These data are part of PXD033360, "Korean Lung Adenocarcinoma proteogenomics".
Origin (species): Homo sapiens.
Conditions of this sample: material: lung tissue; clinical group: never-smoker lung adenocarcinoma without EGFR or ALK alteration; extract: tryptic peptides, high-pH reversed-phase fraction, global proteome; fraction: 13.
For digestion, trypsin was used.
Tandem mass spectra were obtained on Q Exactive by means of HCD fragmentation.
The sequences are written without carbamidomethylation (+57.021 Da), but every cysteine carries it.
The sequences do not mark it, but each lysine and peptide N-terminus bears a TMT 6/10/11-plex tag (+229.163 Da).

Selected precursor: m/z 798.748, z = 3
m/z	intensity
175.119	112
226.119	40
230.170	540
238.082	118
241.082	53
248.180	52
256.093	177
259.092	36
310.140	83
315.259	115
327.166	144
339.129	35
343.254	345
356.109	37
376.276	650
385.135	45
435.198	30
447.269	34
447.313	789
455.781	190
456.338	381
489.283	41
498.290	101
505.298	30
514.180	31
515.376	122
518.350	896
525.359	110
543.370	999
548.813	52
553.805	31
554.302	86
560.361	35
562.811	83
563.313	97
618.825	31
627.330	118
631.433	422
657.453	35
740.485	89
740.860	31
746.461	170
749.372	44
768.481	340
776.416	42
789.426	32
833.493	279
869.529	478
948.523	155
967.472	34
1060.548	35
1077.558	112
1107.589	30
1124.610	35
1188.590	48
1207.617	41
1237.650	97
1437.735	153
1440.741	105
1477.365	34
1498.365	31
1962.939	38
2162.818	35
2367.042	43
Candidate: LLSPQM[Oxidation]SGEEEDSDLAAK
How sure: fairly confident, 90%
Modified residues: oxidation on M6
Monoisotopic mass: 2393.2038 Da
Matched intensity: 68%
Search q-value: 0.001
Protein match: Huntingtin (HTT, P42858)
Position in protein: 1868-1885
Organism: Homo sapiens
Precursor neutral mass: 2393.222 Da
Peak annotations:
internal PQ: 226.12
intact tag: 230.17
internal EE-H2O: 241.08
internal EE: 259.09
a1: 315.26
b1: 343.25
y1: 376.28
y2: 447.31
b2: 456.34
a3: 515.38
y3: 518.35
b3-H2O: 525.36
b3: 543.37
y4: 631.43
a5: 740.49
y5: 746.46
b5: 768.48
y6: 833.49
y7: 948.52
y8: 1077.56
b9-CH4SO: 1124.61